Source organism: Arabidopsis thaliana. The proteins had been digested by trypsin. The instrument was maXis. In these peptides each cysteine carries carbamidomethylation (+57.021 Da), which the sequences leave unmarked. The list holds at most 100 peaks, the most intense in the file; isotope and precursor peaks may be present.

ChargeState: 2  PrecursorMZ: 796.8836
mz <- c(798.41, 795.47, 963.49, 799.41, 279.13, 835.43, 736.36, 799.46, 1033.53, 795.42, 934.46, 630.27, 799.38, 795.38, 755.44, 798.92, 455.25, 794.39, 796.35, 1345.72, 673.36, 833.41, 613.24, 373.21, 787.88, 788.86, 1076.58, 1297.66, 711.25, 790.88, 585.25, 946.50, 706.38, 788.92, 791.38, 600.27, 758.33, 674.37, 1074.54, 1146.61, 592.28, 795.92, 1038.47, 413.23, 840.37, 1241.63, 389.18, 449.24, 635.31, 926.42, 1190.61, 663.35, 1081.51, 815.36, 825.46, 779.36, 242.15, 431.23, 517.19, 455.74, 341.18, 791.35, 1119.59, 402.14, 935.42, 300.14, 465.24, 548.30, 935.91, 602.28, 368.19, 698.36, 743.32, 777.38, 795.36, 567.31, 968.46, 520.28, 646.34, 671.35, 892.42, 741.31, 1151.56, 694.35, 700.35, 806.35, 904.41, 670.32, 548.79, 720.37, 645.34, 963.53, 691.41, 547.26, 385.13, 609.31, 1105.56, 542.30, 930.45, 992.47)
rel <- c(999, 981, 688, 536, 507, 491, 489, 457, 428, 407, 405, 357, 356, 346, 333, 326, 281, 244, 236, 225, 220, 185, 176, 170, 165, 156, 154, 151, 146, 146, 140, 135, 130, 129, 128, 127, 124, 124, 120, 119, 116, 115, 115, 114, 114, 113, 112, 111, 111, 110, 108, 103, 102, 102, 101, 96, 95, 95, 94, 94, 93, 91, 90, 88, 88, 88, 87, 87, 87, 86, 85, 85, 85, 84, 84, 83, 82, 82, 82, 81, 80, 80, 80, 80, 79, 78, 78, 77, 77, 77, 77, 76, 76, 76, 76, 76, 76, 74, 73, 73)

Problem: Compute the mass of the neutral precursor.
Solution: (m/z − 1.00728) × 2 = 1591.753 Da.

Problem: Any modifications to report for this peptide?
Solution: Yes. Modification(s): deamidation on N1.

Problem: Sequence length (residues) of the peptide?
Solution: The peptide has 14 residues.

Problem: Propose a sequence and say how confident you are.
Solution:
- N(deam)GETNIQVTTDLMR, 0.95

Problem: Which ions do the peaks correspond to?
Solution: b4-H2O 385.13, b5 517.19, a6 602.28, b6-NH3 613.24, b6 630.27, y5 635.31, y11^2 646.34, y6 736.36, b7-NH3 741.31, b7 758.33, prec-H2O^2 787.88, y7 835.43, b8-NH3 840.37, y8 963.49, y9 1076.58, y10 1190.61

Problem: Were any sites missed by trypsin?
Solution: No, none.

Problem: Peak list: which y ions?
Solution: y5, y6, y7, y8, y9, y10 and y11.

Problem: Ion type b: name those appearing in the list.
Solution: b5, b6 and b7.

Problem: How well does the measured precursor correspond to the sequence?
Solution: The calculated value is m/z 796.8829, and the resulting error is +0.9 ppm.